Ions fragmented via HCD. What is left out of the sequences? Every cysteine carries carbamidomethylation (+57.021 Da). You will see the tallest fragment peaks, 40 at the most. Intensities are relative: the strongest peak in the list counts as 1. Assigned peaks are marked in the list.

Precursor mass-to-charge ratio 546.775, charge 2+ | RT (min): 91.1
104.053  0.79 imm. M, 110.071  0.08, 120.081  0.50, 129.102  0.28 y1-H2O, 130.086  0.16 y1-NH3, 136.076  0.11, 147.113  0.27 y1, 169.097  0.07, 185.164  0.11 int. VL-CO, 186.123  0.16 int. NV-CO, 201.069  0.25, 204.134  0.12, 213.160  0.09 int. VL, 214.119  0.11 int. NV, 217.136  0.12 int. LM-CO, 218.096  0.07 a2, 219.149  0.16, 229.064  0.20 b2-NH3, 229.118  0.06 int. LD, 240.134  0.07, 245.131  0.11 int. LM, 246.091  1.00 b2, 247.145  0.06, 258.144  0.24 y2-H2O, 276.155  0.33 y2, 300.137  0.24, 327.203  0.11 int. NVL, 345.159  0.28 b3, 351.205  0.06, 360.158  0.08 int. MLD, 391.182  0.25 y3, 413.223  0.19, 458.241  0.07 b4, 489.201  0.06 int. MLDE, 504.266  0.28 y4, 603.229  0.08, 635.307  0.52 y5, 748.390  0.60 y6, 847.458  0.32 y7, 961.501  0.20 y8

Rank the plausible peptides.
MNVLMLDEK - 99%

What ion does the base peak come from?
m/z 246.091 represents b2, namely the first 2 residues (MN), charge 1+.